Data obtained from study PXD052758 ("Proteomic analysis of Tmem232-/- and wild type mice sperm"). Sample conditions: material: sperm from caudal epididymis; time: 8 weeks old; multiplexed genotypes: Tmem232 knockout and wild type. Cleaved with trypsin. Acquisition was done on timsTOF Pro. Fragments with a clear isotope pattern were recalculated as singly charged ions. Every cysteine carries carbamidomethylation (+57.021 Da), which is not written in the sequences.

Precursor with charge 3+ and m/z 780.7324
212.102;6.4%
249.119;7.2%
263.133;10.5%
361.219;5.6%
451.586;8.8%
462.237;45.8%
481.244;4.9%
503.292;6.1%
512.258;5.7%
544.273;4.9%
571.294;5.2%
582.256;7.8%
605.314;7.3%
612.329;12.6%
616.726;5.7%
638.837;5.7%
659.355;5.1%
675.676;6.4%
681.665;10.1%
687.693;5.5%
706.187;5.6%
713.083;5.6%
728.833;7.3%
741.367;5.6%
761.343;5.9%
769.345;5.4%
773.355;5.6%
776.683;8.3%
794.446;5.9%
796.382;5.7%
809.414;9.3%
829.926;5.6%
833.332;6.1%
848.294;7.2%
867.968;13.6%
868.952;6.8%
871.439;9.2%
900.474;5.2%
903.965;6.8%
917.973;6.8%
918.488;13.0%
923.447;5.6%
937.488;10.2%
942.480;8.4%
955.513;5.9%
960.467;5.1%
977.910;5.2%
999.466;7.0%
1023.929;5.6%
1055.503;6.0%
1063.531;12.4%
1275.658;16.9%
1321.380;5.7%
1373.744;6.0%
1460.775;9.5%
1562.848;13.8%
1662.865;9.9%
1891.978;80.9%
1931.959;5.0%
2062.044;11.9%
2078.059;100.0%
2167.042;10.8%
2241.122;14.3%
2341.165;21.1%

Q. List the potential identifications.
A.
1. VYWGTATTGKPHVAYFVPMSK: 0.99

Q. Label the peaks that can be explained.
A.
- 462.237: y4
- 481.244: VAYF internal
- 871.439: y7
- 917.973: y17^2
- 937.488: y18-18^2
- 942.480: y8
- 1275.658: y11
- 1460.775: y13
- 1662.865: y15
- 1891.978: y18
- 2078.059: y19
- 2241.122: y20

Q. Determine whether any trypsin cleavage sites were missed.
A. Missed cleavages: none.